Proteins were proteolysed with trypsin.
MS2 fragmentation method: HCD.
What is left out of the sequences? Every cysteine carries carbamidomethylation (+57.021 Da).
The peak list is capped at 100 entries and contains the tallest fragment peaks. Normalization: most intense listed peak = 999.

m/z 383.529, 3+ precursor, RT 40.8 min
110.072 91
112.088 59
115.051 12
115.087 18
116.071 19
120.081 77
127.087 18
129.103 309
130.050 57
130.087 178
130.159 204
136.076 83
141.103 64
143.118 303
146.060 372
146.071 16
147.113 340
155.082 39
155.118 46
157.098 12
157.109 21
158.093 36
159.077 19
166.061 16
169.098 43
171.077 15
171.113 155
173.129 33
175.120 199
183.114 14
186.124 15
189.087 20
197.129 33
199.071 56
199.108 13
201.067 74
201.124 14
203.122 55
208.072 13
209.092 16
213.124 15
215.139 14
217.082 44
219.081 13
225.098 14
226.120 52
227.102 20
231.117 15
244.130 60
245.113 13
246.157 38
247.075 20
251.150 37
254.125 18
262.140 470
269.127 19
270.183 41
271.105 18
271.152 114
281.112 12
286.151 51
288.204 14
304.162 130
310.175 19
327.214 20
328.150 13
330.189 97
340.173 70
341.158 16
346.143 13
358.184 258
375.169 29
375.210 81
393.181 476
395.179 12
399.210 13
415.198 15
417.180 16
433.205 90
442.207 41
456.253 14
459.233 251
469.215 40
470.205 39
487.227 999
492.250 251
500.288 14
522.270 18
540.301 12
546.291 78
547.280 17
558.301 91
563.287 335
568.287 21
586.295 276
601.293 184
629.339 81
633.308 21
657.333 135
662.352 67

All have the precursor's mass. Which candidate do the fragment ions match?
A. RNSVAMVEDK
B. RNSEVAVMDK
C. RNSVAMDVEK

B, peptide RNSEVAVMDK. The counts of b and y ions that match are 4 for A, 11 for B and 3 for C.

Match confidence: near certain, 99%
Assigned peaks: 112.088 (immonium R-NH3), 129.103 (y(1)-H2O), 130.087 (y(1)-NH3), 143.118 (int. VA-CO), 147.113 (y(1)), 171.113 (int. VA), 189.087 (int. SE-CO), 199.071 (int. SE-H2O), 203.122 (int. VM-CO), 217.082 (int. SE), 219.081 (int. MD-CO), 231.117 (int. VM), 244.130 (y(2)-H2O), 245.113 (y(2)-NH3), 247.075 (int. MD), 254.125 (b(2)-NH3), 262.140 (y(2)), 270.183 (int. VAV), 271.152 (b(2)), 330.189 (a(3)), 340.173 (b(3)-H2O), 341.158 (b(3)-NH3), 346.143 (int. VMD), 358.184 (b(3)), 375.169 (y(3)-H2O), 393.181 (y(3)), 417.180 (int. AVMD), 459.233 (a(4)), 469.215 (b(4)-H2O), 470.205 (b(4)-NH3), 487.227 (b(4)), 492.250 (y(4)), 558.301 (a(5)), 563.287 (y(5)), 568.287 (b(5)-H2O), 586.295 (b(5)), 629.339 (a(6)), 657.333 (b(6)), 662.352 (y(6))